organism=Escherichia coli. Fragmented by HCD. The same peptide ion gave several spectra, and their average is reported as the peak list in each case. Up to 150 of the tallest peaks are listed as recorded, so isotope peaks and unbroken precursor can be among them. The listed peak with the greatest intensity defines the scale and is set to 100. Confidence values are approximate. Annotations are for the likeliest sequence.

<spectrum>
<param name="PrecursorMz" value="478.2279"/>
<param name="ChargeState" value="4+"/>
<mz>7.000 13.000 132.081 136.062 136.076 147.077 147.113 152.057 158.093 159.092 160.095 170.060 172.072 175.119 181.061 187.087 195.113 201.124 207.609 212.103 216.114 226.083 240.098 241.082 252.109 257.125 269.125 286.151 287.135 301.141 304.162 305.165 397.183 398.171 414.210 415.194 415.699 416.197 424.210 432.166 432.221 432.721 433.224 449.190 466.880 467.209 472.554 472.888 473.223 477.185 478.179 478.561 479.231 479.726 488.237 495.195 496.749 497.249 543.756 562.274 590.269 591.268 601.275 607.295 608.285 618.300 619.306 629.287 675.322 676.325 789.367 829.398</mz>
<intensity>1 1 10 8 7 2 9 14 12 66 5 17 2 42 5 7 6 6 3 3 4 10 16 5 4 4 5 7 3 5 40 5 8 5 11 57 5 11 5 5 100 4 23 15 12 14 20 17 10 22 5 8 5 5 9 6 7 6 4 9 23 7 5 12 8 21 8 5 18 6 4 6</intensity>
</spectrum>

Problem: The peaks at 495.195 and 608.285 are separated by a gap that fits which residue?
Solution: They sit 113.090 apart, and that matches leucine or isoleucine (L/I) (residue mass 113.084).

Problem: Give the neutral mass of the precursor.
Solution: 1908.882 Da, from (m/z − 1.00728) × 4.

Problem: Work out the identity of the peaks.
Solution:
y1+: 175.119
y2+: 304.162
y3+: 432.221
y4+: 618.300
y5+: 675.322
y6+: 789.367
b4+: 495.195
b5+: 608.285
y1-NH3+: 158.093
y2-H2O+: 286.151
y2-NH3+: 287.135
y3-H2O+: 414.210
y3-NH3+: 415.194
y3-H2O++: 207.609
y4-NH3+: 601.275
y4-NH3++: 301.141
b2-H2O+: 226.083
b5-H2O+: 590.269
b7-H2O++: 424.210
b8-H2O++: 488.237
internal-NG: 172.072
internal-NH: 252.109
internal-QQ: 257.125
internal-NNHL: 479.231
imm. W: 159.092
imm. W 13C: 160.095
y2+ 13C: 305.165
y3-NH3+ 13C: 416.197
y3+ 13C: 433.224
b5-H2O+ 13C: 591.268
y4+ 13C: 619.306
y5+ 13C: 676.325

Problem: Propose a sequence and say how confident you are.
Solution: ENNHLKEQQNGWQER - confident

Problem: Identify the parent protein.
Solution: Cell division protein ZapB (zapB, P0AF36), residues 56 to 70.